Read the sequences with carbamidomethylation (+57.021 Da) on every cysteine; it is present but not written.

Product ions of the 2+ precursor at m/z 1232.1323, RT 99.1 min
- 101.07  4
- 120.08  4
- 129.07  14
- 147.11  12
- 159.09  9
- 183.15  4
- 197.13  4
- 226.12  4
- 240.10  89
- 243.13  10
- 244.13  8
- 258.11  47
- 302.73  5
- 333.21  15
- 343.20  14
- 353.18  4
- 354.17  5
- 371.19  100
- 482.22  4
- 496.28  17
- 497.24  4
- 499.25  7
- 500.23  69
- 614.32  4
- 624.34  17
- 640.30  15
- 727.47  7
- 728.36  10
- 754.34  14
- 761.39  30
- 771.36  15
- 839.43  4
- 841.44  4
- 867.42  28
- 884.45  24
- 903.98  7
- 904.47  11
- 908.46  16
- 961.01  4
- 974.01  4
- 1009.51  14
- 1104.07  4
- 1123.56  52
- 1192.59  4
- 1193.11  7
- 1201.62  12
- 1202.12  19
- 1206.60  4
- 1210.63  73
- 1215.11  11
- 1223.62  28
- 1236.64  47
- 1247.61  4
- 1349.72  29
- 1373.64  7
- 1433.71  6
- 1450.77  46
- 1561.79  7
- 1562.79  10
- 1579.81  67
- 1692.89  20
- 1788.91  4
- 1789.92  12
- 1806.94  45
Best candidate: [Carbamyl]-SQLERNIETIINTFHQYSVK [85%] / [Carbamyl]-SLQERNIETIINTFHQYSVK [10%]
Calculated monoisotopic mass: 2462.2554 Da; Intensity explained: 56%; Bond coverage: 14 of 19
Fragment ions under the best match: 101.07 (imm(Q)); 120.08 (imm(F)); 147.11 (y1); 243.13 (internal-LE); 333.21 (y3); 353.18 (internal-QLE-H2O); 371.19 (internal-QLE); 496.28 (y4); 614.32 (b10(2+)); 624.34 (y5); 640.30 (b5-NH3); 761.39 (y6); 867.42 (b7-NH3); 903.98 (y15(2+)); 904.47 (y15(2+)+i); 908.46 (y7); 1009.51 (y8); 1123.56 (y9); 1223.62 (precursor-NH3(2+)); 1236.64 (y10); 1349.72 (y11); 1450.77 (y12); 1561.79 (y13-H2O); 1562.79 (y13-NH3); 1579.81 (y13); 1692.89 (y14); 1788.91 (y15-H2O); 1789.92 (y15-NH3); 1806.94 (y15)

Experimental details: This one is from Homo sapiens. Conditions of this sample: material: saliva; clinical group: healthy; fraction: 4. Spectra were acquired by HCD fragmentation.